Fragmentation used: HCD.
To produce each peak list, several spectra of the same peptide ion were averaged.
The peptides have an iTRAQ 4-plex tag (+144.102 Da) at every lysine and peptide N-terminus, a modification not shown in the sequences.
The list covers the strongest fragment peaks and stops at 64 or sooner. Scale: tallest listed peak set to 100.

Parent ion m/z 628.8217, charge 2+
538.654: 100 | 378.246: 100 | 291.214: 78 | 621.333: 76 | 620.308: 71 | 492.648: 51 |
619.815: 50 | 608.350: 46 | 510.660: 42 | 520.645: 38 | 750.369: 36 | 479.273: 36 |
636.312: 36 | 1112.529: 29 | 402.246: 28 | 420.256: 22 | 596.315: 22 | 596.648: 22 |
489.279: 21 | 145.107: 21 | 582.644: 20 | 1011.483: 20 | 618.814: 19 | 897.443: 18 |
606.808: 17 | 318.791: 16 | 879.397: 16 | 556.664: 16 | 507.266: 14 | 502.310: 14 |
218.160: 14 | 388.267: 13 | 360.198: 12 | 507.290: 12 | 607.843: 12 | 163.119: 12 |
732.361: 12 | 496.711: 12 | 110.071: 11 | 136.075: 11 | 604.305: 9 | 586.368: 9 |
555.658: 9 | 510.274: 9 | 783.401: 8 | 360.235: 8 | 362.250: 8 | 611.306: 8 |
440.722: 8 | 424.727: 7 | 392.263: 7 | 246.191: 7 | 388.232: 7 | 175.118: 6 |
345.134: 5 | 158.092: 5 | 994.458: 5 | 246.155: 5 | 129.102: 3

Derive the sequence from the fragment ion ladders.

The precursor appears at m/z 628.8217 with charge 2+; its neutral mass is 1255.629 Da.

Here is the y series, read from the C-terminus and starting from water plus a proton (19.018):
y1 291.214: +272.196 = K(+144.10)
y2 378.246: +87.032 = S
y3 507.290: +129.044 = E
y4 621.333: +114.043 = N
y6 897.443: +276.110 = a gap (could be E + F, in either order)
y7 1011.483: +114.040 = N
The whole peptide (MH+) lies 245.15 above the last y ion, matching T with the terminal +144.10

b ions read from the N-terminal end; the starting point is a proton (1.007):
b1 246.155: +245.148 = T with the terminal +144.10
b2 360.198: +114.043 = N
b3 507.266: +147.068 = F
b4 636.312: +129.046 = E
b6 879.397: +243.085 = a gap (could be D + Q, or E + N, or G + W, in either order)
Subtracting water and the last b ion from MH+: 359.23 = a gap (could be K(+144.10) + S, in either order)

The match is TNFENESK (calculated mass 1255.629 Da).

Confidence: high
Labelled peaks: 145.11 = whole tag | 218.16 = a1 | 246.16 = b1 | 291.21 = y1 | 360.20 = b2 | 360.24 = y2-H2O | 378.25 = y2 | 479.27 = a3 | 489.28 = y3-H2O | 507.27 = b3 | 507.29 = y3 | 604.31 = y4-NH3 | 619.82 = precursor-H2O^2+ | 620.31 = precursor-NH3^2+ | 621.33 = y4 | 636.31 = b4 | 879.40 = b6 | 897.44 = y6 | 994.46 = y7-NH3 | 1011.48 = y7